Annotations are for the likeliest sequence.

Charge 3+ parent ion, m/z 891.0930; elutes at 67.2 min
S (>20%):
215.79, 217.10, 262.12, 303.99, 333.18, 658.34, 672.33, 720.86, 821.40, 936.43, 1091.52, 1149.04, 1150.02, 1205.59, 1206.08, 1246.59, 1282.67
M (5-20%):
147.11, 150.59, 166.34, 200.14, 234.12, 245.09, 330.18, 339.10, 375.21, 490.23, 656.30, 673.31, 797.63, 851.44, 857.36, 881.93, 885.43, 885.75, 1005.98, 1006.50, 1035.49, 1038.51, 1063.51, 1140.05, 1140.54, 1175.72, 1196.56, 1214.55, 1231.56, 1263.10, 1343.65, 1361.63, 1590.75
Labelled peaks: 147.11: y1, 234.12: a2, 245.09: b2-NH3, 262.12: b2, 333.18: y3, 375.21: b3, 490.23: b4, 656.30: b12-NH3++, 658.34: y6, 672.33: y12++, 720.86: y13++, 821.40: y7, 881.93: y16-H2O++, 885.43: precursor-NH3+++, 936.43: y8, 1005.98: y18++, 1035.49: y9, 1091.52: y20++, 1140.05: y21-H2O++, 1140.54: y21-NH3++, 1149.04: y21++, 1196.56: y22-H2O++, 1205.59: y22++, 1214.55: b11-NH3, 1231.56: b11, 1246.59: y11, 1263.10: b23++, 1343.65: y12
Leading candidate: FNIDGNTERPSPPPNVDYPLDGEK
Confidence: 99%
Mods: none
Formula: C117H175N31O41
Backbone bonds with an ion: 13 of 23
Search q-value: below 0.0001
Taxon: Bos taurus
Precursor neutral mass: 2670.257 Da
Stretches of unproven order: F1-N2, G5-N6, T7-S11, P14-N15, P19-D21, G22-E23

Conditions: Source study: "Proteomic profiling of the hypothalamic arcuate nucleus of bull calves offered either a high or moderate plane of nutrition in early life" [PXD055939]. The sample was obtained from Bos taurus. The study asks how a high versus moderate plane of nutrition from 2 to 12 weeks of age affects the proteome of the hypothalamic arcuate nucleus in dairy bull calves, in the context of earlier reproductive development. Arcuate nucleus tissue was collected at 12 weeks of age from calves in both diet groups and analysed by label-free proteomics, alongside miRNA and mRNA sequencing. Sample conditions: material: hypothalamic arcuate nucleus. Proteins were digested with trypsin. The mass spectrometer used was Q Exactive HF, with HCD as the fragmentation method.